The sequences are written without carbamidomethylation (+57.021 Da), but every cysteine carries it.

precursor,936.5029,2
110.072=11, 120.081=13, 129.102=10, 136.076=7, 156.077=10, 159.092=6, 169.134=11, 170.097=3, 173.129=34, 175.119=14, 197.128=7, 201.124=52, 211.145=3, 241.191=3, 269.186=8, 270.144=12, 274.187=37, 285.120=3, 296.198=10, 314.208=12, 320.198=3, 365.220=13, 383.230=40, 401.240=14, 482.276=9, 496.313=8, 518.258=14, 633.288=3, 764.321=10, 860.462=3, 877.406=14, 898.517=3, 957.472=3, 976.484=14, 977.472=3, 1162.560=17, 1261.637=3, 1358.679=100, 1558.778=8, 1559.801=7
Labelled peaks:
  175.12 y1 +R
  274.19 y2 +V
  518.26 y4 +ED
  633.29 y5 +D
  764.32 y6 +M
  877.41 y7 +L
  976.48 y8 +V
  1162.56 y9 +W
  1261.64 y10 +V
  1358.68 y11 +P
  201.12 b2 +SL
  314.21 b3 +L
  401.24 b4 +S
  296.20 b3-H2O
  383.23 b4-H2O
  496.31 b5-H2O
  173.13 a2
  169.13 internal PV-CO
  197.13 internal PV
  211.15 internal LP
  482.28 internal PVWV
  159.09 imm W
Proposed peptide: SLLSLPVWVLMDEDVR (0.99)
Monoisotopic mass: 1870.9863 Da
Precursor mass error: +2.7 ppm
Protein: Neutrophil cytosol factor 4 (NCF4, Q15080)
Position in protein: 115-130
Species: Homo sapiens

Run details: Species: Homo sapiens. Protein cleavage by trypsin. Precursors were fragmented using HCD.